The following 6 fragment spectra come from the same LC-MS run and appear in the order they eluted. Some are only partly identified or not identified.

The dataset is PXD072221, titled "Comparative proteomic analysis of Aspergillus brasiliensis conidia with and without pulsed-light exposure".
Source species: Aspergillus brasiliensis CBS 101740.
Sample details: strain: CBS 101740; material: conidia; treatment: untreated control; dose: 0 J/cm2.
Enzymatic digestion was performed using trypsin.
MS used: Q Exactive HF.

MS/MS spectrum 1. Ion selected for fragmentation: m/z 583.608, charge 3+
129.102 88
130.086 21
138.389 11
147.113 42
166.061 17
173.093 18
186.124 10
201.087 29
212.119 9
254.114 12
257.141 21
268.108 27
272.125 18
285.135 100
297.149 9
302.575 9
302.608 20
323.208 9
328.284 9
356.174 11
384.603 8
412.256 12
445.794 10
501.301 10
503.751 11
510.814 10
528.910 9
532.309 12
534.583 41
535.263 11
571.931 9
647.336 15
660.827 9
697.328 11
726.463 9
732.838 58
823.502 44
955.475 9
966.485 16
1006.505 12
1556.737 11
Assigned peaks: {"y1 +K": 147.113, "y5": 532.309, "y6 +D": 647.336, "y10": 1006.505, "y13++ +EEE": 697.328, "y14++ +A": 732.838, "y15+++ +H": 534.583, "b2 +FH": 285.135, "b3 +A": 356.174, "y1-H2O": 129.102, "y1-NH3": 130.086, "a2": 257.141}
Candidates, best first:
- FHAEEEGSSKDAEGKK, 0.90

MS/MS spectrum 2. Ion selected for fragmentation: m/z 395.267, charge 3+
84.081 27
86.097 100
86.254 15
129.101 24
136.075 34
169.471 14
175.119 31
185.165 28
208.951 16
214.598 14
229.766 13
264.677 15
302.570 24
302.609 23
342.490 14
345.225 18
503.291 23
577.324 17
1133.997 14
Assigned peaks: {"y1 +R": 175.119, "y3 +IG": 345.225, "y5 +SA": 503.291, "b2++ +KK": 129.101, "imm. K-NH3": 84.081, "imm. L/I": 86.097}
Candidates, best first:
- KKVVLLSAIGR, 0.90

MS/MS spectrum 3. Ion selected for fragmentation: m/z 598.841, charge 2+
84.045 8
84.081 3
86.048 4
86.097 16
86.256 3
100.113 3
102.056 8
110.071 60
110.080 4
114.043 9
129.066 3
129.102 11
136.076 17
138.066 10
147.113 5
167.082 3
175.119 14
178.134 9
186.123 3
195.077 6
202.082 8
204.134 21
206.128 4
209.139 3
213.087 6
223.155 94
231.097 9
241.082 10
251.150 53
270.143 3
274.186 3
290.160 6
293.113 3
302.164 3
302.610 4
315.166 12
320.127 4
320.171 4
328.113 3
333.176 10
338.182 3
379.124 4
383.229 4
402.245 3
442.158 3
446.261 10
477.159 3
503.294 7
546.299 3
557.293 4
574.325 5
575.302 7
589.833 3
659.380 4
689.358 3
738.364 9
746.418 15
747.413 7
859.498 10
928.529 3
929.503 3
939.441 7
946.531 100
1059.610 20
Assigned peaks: {"y1 +R": 175.119, "y5": 546.299, "y6 +L": 659.380, "y7 +S": 746.418, "y8 +I": 859.498, "y9 +S": 946.531, "y10 +I": 1059.610, "b2 +HI": 251.150, "b3 +S": 338.182, "y9-H2O": 928.529, "y9-NH3": 929.503, "b3-H2O": 320.171, "a2": 223.155, "precursor-H2O++": 589.833, "int. NS": 202.082, "imm. L/I": 86.097, "imm. H": 110.071}
Candidates, best first:
- HISISLVNSAR, 0.99

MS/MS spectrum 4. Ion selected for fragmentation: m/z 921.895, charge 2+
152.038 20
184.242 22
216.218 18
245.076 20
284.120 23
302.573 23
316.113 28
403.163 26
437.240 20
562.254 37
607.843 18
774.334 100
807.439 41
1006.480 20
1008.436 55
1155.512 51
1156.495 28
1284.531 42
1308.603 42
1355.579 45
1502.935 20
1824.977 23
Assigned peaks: {"y5": 562.254, "y7 +PD": 774.334, "y9 +SF": 1008.436, "y10 +F": 1155.512, "y11 +E": 1284.531, "y12 +A": 1355.579, "int. DE": 245.076, "int. ADE": 316.113}
Candidates, best first:
- TADEAAEFSFPDGDQSR, 0.90

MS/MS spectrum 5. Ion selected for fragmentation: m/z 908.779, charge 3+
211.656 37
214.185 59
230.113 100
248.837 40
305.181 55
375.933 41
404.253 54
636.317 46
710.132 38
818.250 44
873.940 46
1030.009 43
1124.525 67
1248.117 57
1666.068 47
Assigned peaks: {"y3 +GTK": 305.181, "y4 +V": 404.253, "y10": 1124.525, "y23++": 1248.117, "b2 +TQ": 230.113}
Candidates, best first:
- TQESLDEGVEKVTAIDQSFDQVGTK, 0.60

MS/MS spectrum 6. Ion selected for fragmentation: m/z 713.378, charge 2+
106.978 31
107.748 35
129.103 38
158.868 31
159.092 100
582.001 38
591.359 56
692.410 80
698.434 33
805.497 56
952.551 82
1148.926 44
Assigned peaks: {"y5": 591.359, "y6 +T": 692.410, "y7 +L": 805.497, "y8 +F": 952.551, "imm. W": 159.092}
Candidates, best first:
- ATWDFLTFVLGR, 0.90